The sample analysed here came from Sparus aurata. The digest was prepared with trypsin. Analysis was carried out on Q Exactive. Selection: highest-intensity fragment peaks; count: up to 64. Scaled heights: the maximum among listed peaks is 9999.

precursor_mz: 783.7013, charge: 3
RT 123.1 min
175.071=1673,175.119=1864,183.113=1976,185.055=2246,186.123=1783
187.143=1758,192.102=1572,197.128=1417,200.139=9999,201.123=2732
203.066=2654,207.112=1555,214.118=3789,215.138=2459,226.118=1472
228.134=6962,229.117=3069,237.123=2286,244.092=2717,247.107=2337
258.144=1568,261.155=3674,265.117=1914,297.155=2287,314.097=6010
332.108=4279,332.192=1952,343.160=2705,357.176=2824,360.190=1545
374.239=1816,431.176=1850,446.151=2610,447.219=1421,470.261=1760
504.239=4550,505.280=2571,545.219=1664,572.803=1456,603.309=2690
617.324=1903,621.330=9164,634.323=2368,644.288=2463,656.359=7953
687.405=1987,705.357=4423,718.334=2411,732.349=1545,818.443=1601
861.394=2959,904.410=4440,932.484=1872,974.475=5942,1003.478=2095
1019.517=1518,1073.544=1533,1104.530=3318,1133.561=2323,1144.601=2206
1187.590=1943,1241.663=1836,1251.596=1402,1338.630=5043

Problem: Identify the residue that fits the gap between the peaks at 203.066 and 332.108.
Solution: Delta = 129.042; match: glutamate (E) (residue mass 129.043).

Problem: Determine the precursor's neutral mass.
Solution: The expression (m/z − 1.00728) × 3 evaluates to 2348.082 Da.

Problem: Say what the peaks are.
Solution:
y2 261.155
y3 374.239
y4 505.280
y5 634.323
y6 705.357
y7 818.443
y8 932.484
y9 1019.517
y10 1133.561
y13^2+ 732.349
b2 203.066
b3 332.108
b4 431.176
b5 545.219
b6 644.288
b2-18 185.055
b3-18 314.097
a2 175.071
int EVN 343.160

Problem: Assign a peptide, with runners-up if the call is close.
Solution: DSEVNVEIDSQNSNLAEMLNK
Probability: 0.99
Another precursor seems to contribute: YTLNVLEDLGDGQK, 2+, precursor 782.90. Ions: b2 265.117, y3 332.192, y4 447.219, y5 504.239, y6 617.324, y8 861.394, y9 974.475, y10 1073.544, y11 1187.590